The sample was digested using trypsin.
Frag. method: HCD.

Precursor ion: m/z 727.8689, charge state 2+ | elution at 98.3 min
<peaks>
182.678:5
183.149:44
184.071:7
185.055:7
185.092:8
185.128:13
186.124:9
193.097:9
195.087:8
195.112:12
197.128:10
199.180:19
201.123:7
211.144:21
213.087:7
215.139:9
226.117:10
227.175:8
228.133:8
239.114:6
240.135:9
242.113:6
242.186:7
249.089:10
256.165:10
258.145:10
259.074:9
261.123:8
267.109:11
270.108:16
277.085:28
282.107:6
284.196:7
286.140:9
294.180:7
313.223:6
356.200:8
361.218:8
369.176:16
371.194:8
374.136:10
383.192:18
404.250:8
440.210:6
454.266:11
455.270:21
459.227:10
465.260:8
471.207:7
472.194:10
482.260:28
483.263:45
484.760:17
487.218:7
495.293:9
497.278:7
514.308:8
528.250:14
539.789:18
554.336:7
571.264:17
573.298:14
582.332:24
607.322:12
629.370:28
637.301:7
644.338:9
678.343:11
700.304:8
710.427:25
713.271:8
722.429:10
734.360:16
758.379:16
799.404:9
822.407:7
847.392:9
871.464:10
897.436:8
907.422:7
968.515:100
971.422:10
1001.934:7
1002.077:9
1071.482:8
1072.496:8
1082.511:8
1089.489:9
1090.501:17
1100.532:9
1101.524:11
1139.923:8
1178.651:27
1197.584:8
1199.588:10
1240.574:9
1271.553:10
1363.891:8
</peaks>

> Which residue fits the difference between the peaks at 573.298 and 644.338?
Delta = 71.040; match: alanine (A) (residue mass 71.037).

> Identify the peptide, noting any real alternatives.
  M[Oxidation]EPIPINAPDSVR (confidence 99%)

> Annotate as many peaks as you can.
b2-64 213.09; a2 249.09; b2-18 259.07; b2 277.09; y3 361.22; b3 374.14; a4 459.23; y9(2+) 484.76; b4 487.22; y5 573.30; y6 644.34; y7 758.38; y8 871.46; y9 968.52; y11 1178.65

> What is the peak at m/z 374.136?
What appears at m/z 374.136 is b3, namely the first 3 residues (MEP), charge 1+.

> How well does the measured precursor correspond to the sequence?
We calculate m/z 727.8690, so the error is -0.2 ppm.

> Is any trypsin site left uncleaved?
Missed sites: 0.

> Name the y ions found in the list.
y3, y5, y6, y7, y8, y9 and y11.